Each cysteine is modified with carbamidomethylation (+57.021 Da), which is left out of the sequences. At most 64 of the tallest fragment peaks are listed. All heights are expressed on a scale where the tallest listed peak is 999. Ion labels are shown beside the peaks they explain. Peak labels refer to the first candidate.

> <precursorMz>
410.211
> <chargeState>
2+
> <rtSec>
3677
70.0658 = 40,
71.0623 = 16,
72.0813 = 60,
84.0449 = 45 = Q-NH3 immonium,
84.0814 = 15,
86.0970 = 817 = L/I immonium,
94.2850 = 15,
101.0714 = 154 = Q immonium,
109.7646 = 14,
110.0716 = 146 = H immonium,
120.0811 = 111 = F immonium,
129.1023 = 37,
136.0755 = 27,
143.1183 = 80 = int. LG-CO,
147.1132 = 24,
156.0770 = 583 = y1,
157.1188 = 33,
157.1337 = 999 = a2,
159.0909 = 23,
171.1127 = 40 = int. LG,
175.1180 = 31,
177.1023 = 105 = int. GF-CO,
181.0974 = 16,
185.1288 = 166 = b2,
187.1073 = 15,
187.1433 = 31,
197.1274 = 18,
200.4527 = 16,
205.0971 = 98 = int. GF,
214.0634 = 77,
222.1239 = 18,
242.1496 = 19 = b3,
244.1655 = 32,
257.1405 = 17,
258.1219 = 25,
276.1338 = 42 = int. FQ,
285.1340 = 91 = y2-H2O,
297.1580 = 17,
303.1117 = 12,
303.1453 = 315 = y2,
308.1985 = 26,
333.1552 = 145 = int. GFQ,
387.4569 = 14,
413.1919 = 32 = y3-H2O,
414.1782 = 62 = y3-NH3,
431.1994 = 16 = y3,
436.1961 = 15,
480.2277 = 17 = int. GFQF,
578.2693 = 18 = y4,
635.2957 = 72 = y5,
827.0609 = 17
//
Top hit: ALGFQFH 95%
Mods: none
Intensity explained: 86%
Bonds covered: 5 of 6
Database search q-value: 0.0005
Protein: Mitochondrial import inner membrane translocase subunit TIM44 (Timm44, O35857)
Residues: 360-366
Taxon: Mus musculus
Observed mass: 818.407 Da
Specificity: one end was not made by the enzyme
Stretches of unproven order: A1-L2

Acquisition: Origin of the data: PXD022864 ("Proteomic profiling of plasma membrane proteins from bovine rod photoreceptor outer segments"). Organisms in this study: Bos taurus and Mus musculus. Experimental condition: material: retina serial section; section number: 3. Proteins were cut into peptides with trypsin. Instrument = Q Exactive HF; fragmentation = HCD.